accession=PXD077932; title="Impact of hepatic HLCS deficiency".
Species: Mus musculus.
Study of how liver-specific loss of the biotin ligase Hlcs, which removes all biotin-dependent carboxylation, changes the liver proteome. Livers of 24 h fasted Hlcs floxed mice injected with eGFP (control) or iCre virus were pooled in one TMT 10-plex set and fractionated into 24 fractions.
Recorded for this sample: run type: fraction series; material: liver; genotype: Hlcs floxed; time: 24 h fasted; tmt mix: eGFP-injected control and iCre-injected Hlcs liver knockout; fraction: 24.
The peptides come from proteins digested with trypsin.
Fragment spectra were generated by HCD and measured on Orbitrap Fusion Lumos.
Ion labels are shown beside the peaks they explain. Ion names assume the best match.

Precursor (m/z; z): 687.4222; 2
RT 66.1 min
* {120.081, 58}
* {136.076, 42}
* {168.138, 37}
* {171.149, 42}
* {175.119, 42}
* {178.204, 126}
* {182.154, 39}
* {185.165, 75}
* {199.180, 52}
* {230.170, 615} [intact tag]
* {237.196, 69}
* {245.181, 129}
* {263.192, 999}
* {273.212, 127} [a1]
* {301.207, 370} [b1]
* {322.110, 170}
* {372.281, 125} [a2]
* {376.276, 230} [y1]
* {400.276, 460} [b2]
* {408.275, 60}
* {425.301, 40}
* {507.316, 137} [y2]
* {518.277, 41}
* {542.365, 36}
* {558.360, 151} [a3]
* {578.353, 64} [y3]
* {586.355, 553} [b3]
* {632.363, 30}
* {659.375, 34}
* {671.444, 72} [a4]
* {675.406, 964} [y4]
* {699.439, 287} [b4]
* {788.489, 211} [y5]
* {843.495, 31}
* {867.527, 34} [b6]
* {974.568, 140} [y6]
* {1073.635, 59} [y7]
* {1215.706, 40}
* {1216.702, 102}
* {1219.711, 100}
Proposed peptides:
  (tmt)-AVWLPAMK(tmt) 99%
PTMs: a TMT 6/10/11-plex tag on the N-terminus and a TMT 6/10/11-plex tag on K8 | Matched intensity: 66% | Bonds covered: 7 of 7 | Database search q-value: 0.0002 | Source protein: AP-1 complex subunit beta-1 (Ap1b1, O35643) | Location: 718-725 | Order not fixed by the main ion series: none